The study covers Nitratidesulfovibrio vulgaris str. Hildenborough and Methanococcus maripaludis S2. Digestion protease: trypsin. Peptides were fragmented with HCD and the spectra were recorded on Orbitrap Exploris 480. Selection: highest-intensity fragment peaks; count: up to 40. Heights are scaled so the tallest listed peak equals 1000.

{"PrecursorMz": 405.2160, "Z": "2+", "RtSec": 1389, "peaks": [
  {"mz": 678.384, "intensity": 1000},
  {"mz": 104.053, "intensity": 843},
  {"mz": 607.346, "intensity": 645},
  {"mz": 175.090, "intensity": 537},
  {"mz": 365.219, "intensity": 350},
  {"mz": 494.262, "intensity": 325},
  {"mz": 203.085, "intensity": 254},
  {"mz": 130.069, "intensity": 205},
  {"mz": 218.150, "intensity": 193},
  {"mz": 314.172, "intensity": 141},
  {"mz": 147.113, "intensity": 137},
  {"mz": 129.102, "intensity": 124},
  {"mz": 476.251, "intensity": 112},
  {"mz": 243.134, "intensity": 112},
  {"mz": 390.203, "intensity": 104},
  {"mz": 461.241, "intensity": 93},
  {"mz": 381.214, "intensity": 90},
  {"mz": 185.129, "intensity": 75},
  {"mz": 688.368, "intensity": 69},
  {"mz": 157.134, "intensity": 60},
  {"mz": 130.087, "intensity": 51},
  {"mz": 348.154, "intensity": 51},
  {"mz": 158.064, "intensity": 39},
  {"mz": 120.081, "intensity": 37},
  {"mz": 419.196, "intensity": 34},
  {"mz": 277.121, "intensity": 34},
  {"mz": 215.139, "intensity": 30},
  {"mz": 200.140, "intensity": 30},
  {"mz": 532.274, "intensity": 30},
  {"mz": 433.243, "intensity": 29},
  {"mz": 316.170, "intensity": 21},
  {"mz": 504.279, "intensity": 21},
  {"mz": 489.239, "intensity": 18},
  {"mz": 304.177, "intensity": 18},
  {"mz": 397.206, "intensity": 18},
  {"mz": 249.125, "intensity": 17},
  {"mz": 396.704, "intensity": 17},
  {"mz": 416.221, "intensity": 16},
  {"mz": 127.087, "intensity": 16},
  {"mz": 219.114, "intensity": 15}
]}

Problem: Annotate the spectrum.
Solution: 147.113 -> y1; 218.150 -> y2; 365.219 -> y3; 494.262 -> y4; 607.346 -> y5; 304.177 -> y5^2; 678.384 -> y6; 203.085 -> b2; 316.170 -> b3; 129.102 -> y1-H2O; 130.087 -> y1-NH3; 200.140 -> y2-H2O; 476.251 -> y4-H2O; 175.090 -> a2; 396.704 -> precursor-NH3^2; 157.134 -> int AI-CO; 185.129 -> int AI; 215.139 -> int IE-CO; 219.114 -> int FA; 243.134 -> int IE; 249.125 -> int EF-CO; 277.121 -> int EF; 314.172 -> int AIE; 348.154 -> int EFA; 390.203 -> int IEF; 461.241 -> int AIEF; 104.053 -> imm(M); 120.081 -> imm(F)

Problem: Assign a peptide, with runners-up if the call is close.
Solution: MAIEFAK (secure)

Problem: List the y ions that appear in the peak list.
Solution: y1, y2, y3, y4, y5 and y6.

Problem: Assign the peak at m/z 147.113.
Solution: The ion at m/z 147.113 is y1, corresponding to the last residue (K), charge 1+.